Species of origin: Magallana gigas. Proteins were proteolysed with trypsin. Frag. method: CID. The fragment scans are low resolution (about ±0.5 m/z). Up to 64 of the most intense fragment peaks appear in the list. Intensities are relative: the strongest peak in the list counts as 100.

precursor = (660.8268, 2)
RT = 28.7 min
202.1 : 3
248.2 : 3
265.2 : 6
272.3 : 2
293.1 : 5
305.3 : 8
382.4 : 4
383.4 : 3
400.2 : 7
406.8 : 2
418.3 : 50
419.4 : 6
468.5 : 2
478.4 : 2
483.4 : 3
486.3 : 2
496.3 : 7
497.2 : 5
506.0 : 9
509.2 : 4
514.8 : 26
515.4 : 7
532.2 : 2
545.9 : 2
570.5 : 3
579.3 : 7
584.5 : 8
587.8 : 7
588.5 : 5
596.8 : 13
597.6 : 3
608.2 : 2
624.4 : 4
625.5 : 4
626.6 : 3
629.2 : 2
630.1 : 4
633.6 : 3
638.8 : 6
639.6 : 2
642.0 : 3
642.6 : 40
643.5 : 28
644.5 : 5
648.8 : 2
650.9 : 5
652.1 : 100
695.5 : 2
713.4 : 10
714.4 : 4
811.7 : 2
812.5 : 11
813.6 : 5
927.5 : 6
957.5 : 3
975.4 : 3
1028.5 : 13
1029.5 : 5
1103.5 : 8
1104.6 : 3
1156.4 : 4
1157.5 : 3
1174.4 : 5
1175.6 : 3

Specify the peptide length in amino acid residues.
Its length is 11 residues.

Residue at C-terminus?
Lysine, written K.

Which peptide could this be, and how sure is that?
YETDVETHKAK
Conf.: 99%

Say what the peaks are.
  483.4 y4
  584.5 y5
  713.4 y6
  812.5 y7
  406.8 y7^2+
  927.5 y8
  1028.5 y9
  514.8 y9^2+
  293.1 b2
  509.2 b4
  608.2 b5
  975.4 b8
  1103.5 b9
  695.5 y6-H2O
  506.0 y9-H2O^2+
  957.5 b8-H2O
  265.2 a2
  652.1 prec-H2O^2+
  714.4 y6 13C
  813.6 y7 13C
  1029.5 y9 13C
  1104.6 b9 13C